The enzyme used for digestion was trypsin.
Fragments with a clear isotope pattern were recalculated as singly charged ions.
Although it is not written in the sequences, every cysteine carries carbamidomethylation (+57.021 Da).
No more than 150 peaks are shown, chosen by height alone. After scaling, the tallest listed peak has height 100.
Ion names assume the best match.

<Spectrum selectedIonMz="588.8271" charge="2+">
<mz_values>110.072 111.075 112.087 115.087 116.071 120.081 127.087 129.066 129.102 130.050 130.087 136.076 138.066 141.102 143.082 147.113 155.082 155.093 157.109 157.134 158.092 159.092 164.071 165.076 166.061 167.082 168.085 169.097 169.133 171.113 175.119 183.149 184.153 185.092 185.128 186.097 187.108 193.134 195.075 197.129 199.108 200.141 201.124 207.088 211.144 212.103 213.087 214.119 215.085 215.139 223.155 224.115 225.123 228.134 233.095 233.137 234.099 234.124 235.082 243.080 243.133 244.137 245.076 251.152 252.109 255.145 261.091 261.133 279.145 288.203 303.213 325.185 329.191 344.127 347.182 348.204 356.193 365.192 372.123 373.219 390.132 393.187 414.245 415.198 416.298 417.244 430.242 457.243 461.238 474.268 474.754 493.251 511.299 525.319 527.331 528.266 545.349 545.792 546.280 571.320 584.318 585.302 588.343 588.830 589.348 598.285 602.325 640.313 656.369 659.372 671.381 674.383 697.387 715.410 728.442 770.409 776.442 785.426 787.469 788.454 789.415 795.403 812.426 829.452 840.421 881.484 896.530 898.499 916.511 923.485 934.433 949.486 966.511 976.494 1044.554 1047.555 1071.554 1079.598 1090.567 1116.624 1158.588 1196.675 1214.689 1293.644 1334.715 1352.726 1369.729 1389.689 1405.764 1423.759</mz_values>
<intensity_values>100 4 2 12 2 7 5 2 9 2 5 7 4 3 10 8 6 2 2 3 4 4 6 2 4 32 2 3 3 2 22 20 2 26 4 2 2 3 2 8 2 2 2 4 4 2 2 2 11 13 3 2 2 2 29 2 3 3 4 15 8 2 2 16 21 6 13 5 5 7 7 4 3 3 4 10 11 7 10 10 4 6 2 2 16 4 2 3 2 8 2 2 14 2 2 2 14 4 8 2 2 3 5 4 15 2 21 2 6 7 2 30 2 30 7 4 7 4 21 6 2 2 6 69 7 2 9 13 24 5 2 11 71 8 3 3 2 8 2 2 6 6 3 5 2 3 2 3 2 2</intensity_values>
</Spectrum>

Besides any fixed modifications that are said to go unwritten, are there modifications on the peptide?
No modifications to list.

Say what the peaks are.
110.072: Imm-H, 111.075: Imm-H isotope, 112.087: Imm-R-NH3, 157.109: y1-H2O, 158.092: y1-NH3, 175.119: y1, 183.149: a2, 184.153: a2 isotope, 193.134: b2-H2O, 211.144: b2, 348.204: b3, 356.193: y3-NH3, 365.192: internal-LHN, 373.219: y3, 457.243: y4-NH3, 474.268: y4, 474.754: y8-H2O²⁺, 493.251: internal-HNIQ, 584.318: y5-H2O, 585.302: y5-NH3, 588.830: prec²⁺, 602.325: y5, 715.410: y6, 812.426: y7-NH3, 829.452: y7, 949.486: y8-NH3, 966.511: y8, 1079.598: y9

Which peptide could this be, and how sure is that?
PLHNIQTPTR (prob. 0.99)

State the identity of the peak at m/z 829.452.
m/z 829.452 is assigned as y7, that is, the last 7 residues (NIQTPTR), charge 1+.

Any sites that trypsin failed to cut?
No missed cleavages.

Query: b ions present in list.
b2 and b3.

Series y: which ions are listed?
y1, y3, y4, y5, y6, y7, y8 and y9.